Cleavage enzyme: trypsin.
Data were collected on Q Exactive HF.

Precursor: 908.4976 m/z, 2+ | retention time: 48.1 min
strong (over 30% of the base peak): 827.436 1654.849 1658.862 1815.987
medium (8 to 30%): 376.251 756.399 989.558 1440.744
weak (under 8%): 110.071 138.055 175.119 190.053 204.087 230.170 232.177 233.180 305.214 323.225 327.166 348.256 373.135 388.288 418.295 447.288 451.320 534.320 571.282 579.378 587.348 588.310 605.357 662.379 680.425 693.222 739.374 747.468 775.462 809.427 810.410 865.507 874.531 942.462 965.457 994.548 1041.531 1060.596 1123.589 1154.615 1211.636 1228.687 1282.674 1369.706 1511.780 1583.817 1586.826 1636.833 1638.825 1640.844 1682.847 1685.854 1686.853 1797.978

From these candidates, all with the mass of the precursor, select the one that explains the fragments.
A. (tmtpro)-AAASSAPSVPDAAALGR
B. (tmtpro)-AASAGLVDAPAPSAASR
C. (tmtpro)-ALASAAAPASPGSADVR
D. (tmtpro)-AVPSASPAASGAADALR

B, i.e. (tmtpro)-AASAGLVDAPAPSAASR. b and y ions that find a matching peak: 7 for A, 21 for B, 3 for C and 3 for D.

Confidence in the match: firm
Assignments: 175.119 is y1, 305.214 is intact tag, 327.166 is int(APSA), 348.256 is a1, 376.251 is b1, 447.288 is b2, 534.320 is b3, 571.282 is y6-NH3, 587.348 is b4-H2O, 588.310 is y6, 605.357 is b4, 662.379 is b5, 739.374 is y8-NH3, 747.468 is a6, 756.399 is y8, 775.462 is b6, 809.427 is y9-H2O, 810.410 is y9-NH3, 827.436 is y9, 874.531 is b7, 942.462 is y10, 989.558 is b8, 1041.531 is y11, 1060.596 is b9, 1154.615 is y12, 1211.636 is y13, 1228.687 is b11, 1282.674 is y14, 1369.706 is y15, 1440.744 is y16, 1815.987 is prec